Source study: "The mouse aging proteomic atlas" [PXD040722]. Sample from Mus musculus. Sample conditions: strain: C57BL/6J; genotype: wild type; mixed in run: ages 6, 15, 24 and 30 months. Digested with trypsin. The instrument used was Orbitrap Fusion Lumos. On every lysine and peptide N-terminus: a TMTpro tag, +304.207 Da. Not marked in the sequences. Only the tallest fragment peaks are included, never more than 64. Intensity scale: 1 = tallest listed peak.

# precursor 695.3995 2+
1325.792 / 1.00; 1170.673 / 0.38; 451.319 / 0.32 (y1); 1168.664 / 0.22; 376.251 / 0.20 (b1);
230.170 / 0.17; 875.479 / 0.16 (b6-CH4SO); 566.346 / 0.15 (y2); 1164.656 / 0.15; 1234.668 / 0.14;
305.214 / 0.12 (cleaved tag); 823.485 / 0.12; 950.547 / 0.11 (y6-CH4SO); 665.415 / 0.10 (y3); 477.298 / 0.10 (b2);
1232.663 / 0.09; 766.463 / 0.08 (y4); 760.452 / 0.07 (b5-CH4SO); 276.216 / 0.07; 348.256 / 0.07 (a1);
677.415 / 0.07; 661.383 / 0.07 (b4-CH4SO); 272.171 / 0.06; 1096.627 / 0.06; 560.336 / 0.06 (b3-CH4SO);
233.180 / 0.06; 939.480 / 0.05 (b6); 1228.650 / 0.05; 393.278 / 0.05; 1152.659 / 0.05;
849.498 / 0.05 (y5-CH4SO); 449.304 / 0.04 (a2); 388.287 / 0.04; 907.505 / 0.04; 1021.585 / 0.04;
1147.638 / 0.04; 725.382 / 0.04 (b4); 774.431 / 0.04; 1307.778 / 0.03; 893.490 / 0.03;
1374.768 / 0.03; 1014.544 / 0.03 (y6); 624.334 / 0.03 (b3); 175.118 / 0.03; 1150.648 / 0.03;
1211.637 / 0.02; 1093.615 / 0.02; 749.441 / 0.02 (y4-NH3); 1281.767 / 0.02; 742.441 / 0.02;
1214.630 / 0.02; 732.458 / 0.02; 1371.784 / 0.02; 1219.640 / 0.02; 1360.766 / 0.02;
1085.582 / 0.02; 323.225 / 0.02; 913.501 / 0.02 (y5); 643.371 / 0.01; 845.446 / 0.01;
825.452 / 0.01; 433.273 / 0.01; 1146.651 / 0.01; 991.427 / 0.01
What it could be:
  ATM[+15.9949]TVDK - 0.99
Mods: oxidation on M3; Formula: C47[13C]14H106N10[15N]4O19S; Intensity explained: 36%; Cleavages seen: 6 of 6; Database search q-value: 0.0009; Precursor neutral mass: 1388.784 Da